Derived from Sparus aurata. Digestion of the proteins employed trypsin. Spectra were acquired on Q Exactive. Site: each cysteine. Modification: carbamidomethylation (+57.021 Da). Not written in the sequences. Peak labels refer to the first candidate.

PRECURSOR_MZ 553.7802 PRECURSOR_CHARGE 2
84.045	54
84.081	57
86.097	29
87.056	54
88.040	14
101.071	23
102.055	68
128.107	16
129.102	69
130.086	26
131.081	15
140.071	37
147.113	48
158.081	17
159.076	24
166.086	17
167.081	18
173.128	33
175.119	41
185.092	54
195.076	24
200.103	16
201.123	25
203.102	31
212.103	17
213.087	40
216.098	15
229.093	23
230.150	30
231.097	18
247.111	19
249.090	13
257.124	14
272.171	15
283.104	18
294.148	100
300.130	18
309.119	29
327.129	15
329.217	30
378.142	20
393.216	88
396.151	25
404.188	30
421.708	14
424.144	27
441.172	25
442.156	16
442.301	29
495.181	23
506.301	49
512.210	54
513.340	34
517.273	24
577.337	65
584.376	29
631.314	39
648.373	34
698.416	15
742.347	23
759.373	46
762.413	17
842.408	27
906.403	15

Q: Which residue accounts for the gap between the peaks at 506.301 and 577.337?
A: The two peaks differ by 71.036; this matches alanine (A), residue mass 71.037.

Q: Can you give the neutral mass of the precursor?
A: It is 1105.546 Da, since (m/z − 1.00728) × 2 gives that value.

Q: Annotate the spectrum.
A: 147.11 is y1+ +K, 294.15 is y2+ +M(+15.99), 393.22 is y3+ +V, 506.30 is y4+ +I, 577.34 is y5+ +A, 648.37 is y6+ +A, 762.41 is y7+ +N, 231.10 is b2+ +ET, 129.10 is y1-H2O+, 130.09 is y1-NH3+, 230.15 is y2-CH4SO+, 329.22 is y3-CH4SO+, 442.30 is y4-CH4SO+, 513.34 is y5-CH4SO+, 584.38 is y6-CH4SO+, 698.42 is y7-CH4SO+, 213.09 is b2-H2O+, 327.13 is b3-H2O+, 441.17 is b4-H2O+, 442.16 is b4-NH3+, 512.21 is b5-H2O+, 102.06 is a1+, 203.10 is a2+, 257.12 is internal-NAA, 300.13 is internal-NNA, 84.05 is E-H2O immonium, 84.08 is K-NH3 immonium, 86.10 is L/I immonium, 87.06 is N immonium

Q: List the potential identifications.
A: ETNNAAIVM(+15.99)K [0.99]